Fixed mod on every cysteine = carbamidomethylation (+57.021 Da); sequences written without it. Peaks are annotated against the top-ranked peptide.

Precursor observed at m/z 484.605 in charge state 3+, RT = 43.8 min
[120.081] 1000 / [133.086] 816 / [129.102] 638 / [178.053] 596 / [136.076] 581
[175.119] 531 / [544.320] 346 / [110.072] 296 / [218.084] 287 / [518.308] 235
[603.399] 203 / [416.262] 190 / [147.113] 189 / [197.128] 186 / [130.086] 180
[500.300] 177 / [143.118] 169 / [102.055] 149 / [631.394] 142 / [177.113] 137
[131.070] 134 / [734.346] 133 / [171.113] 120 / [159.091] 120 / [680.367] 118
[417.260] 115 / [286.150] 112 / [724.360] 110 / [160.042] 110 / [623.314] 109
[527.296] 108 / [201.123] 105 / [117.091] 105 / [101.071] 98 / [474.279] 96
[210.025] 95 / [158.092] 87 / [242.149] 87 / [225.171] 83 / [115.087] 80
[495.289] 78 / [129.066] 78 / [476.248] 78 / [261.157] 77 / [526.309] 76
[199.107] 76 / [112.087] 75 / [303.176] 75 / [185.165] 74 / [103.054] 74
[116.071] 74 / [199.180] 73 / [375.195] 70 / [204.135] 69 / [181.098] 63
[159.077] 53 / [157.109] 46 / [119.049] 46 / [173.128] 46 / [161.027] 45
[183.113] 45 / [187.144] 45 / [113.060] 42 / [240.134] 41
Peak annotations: y1 147.113; y2 204.135; y3 261.157; y4 375.195; y5 476.248; y6 623.314; y7 724.360; b3 417.260; b4 518.308; b5 631.394; y1-H2O 129.102; y1-NH3 130.086; b4-H2O 500.300; a5 603.399; immonium R-NH3 112.087; immonium F 120.081
Plausible peptides: {"RLFTLPTFTNGGK": "confident"}
Mods: none; Elemental formula: C67H106N18O18; Calculated monoisotopic mass: 1450.7932 Da; From protein: Protein ZAR1-like 1.L (zar1l.L, A0A1L8HJK9); Organism: Xenopus laevis; Residues the ladder does not order: R1-F3

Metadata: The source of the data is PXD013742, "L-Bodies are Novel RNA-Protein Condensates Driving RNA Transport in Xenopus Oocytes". organism=Xenopus laevis. Digested with trypsin. The measurements were made on Q Exactive.